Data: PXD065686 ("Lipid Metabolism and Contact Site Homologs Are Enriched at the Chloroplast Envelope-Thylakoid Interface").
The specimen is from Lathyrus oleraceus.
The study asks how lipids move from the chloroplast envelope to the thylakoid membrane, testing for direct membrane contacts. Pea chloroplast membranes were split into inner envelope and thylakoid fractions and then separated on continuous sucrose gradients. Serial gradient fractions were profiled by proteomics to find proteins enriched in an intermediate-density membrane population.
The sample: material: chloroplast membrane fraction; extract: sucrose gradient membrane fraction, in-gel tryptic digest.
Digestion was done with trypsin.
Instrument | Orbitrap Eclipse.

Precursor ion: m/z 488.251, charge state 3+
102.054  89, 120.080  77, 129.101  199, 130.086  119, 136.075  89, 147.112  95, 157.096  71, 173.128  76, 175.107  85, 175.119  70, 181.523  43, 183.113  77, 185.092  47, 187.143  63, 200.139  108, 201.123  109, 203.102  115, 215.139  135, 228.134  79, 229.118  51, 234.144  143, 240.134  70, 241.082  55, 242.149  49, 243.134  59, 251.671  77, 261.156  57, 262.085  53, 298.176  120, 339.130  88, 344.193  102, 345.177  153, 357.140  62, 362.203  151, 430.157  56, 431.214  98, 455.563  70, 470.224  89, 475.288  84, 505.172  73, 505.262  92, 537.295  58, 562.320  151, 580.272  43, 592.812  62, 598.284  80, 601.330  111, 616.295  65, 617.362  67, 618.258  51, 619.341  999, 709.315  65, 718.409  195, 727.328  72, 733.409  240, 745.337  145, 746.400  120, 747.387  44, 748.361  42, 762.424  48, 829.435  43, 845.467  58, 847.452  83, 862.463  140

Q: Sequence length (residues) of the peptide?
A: Peptide length = 14 residues.

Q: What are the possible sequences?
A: TTIDGQEVGSIQSK
How sure: very strong
Could also be: -

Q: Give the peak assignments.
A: y1 +K = 147.112; y2 +S = 234.144; y3 +Q = 362.203; y4 +I = 475.288; y5 +S = 562.320; y6 +G = 619.341; y7 +V = 718.409; y8 +E = 847.452; b2 +TT = 203.102; b4 +ID = 431.214; b6 +GQ = 616.295; b7 +E = 745.337; y1-H2O = 129.101; y1-NH3 = 130.086; y3-H2O = 344.193; y3-NH3 = 345.177; y6-H2O = 601.330; y8-H2O = 829.435; b2-H2O = 185.092; b3-H2O = 298.176; b5-H2O = 470.224; b6-H2O = 598.284; b7-H2O = 727.328; a2 = 175.107; int VG = 157.096; int SI-CO = 173.128; int SI-H2O = 183.113; int TI-CO = 187.143; int SI = 201.123; int TI = 215.139; int ID = 229.118; int IQ = 242.149; int DGQE = 430.157; imm E = 102.054